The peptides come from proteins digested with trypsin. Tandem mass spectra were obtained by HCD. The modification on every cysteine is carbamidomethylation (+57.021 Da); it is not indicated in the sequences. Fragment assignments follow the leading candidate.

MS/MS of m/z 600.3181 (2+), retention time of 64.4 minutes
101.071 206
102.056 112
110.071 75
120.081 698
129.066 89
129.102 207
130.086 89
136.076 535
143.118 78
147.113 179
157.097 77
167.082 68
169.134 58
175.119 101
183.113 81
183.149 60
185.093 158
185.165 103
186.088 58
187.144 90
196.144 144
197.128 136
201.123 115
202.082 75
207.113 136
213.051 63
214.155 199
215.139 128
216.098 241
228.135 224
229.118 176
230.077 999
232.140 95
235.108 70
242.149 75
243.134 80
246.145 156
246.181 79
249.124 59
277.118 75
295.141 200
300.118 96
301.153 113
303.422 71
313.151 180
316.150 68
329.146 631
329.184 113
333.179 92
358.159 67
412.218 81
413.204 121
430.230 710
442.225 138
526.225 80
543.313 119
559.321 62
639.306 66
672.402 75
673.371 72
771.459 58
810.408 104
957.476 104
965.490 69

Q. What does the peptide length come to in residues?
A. 11 residues long.

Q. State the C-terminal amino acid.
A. V, valine.

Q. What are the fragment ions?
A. [(246.145, "y2"), (333.179, "y3"), (430.230, "y4"), (543.313, "y5"), (230.077, "b2"), (329.146, "b3"), (228.135, "y2-H2O"), (229.118, "y2-NH3"), (316.150, "y3-NH3"), (412.218, "y4-H2O"), (413.204, "y4-NH3"), (213.051, "b2-NH3"), (639.306, "b6-H2O"), (202.082, "a2"), (301.153, "a3"), (295.141, "PSQ-H2O internal"), (313.151, "PSQ internal"), (329.184, "ISQ internal"), (101.071, "immonium Q")]

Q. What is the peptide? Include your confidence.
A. DNVISQIPSQV
How sure: very strong, 99%

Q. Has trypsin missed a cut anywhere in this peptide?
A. Zero.

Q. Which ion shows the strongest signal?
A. The signal at m/z 230.077 is annotated b2: the first 2 residues (DN), charge 1+.

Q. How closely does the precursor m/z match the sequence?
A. The m/z calculates to 600.3170, so the error is +1.9 ppm.

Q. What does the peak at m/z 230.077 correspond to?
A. m/z 230.077 is labelled b2, which refers to the first 2 residues (DN), charge 1+.